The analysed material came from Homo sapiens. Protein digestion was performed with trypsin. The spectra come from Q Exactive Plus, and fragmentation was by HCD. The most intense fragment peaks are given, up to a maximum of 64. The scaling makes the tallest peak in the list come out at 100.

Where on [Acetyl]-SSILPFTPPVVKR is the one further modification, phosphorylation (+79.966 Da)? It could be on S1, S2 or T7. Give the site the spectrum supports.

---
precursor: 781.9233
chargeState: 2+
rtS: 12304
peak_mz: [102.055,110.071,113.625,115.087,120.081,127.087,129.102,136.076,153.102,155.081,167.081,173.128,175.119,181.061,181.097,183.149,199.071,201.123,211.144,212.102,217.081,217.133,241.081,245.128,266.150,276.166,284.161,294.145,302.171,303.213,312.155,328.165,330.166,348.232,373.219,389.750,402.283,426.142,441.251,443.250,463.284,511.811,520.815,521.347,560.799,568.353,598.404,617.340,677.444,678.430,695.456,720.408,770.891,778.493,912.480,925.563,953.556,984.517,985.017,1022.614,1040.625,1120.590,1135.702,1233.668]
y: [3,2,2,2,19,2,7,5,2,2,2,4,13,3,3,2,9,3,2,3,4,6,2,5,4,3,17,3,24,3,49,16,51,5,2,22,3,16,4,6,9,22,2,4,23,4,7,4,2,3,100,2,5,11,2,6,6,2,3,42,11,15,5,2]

b(3) at 330.166, y(9)^2 at 560.799 and y(9) at 1120.590: consistent with T7, not with S2. b(3) at 330.166, y(9)^2 at 560.799 and y(9) at 1120.590 can be matched with the modification on T7, but not with it on S1. Site = T7; peptide = [Acetyl]-SSILPFT[Phospho]PPVVKR.

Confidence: 99%
Fragment matches:
a(1)	102.055
immonium F	120.081
int(SI-CO)	173.128
y(1)	175.119
int(LP-CO)	183.149
b(2)-H2O	199.071
int(SI)	201.123
int(LP)	211.144
b(2)	217.081
int(PF-CO)	217.133
int(PF)	245.128
a(3)	302.171
y(2)	303.213
b(3)-H2O	312.155
b(3)	330.166
y(6)^2	348.232
y(7)-H3PO4^2	389.750
y(3)	402.283
int(PFT[Phospho])	426.142
b(4)	443.250
y(8)-H3PO4^2	463.284
y(9)-H3PO4^2	511.811
int(PPVVK)	521.347
y(9)^2	560.799
y(10)-H3PO4^2	568.353
y(5)	598.404
y(10)^2	617.340
y(6)-NH3	678.430
y(6)	695.456
y(7)-H3PO4	778.493
y(8)-H3PO4	925.563
y(9)-H3PO4	1022.614
y(9)	1120.590
y(10)-H3PO4	1135.702
y(10)	1233.668